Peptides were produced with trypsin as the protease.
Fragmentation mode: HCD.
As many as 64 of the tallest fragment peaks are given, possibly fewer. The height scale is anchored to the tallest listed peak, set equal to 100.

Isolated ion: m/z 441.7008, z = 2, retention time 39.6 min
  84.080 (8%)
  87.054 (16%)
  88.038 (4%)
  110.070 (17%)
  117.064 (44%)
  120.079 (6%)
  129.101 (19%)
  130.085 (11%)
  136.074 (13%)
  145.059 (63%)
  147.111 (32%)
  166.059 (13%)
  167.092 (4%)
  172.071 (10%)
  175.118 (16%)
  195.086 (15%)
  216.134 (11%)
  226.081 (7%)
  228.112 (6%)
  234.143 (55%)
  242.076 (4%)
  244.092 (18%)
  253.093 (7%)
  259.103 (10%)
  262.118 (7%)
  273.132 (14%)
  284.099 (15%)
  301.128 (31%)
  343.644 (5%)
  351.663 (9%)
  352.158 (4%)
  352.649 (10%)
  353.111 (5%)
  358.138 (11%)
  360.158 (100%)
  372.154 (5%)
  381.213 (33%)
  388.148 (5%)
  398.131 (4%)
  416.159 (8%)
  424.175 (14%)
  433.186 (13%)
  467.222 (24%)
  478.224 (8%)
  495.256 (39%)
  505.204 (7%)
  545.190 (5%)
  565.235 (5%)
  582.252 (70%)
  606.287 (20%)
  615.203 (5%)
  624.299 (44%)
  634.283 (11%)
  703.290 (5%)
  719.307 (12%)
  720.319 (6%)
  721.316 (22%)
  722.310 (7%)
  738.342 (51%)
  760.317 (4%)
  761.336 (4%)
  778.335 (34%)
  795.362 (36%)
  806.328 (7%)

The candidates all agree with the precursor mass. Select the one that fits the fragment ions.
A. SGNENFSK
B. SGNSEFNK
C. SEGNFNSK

A, i.e. SGNENFSK.

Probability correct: 0.99
Peaks accounted for: 145.06 is b2 | 234.14 is y2 | 738.34 is y6 | 624.30 is y5 | 117.06 is a2 | 495.26 is y4 | 795.36 is y7 | 778.34 is y7-NH3 | 381.21 is y3 | 147.11 is y1 | 721.32 is y6-NH3 | 606.29 is y5-H2O | 129.10 is y1-H2O | 244.09 is NE internal | 87.05 is N immonium | 433.19 is prec-NH3^2 | 130.09 is y1-NH3 | 358.14 is NEN internal | 216.13 is y2-H2O | 172.07 is GN internal | 259.10 is b3 | 478.22 is y4-NH3 | 84.08 is K-NH3 immonium | 226.08 is NE-H2O internal | 262.12 is NF internal | 505.20 is NENF internal | 120.08 is F immonium | 388.15 is b4 | 242.08 is b3-NH3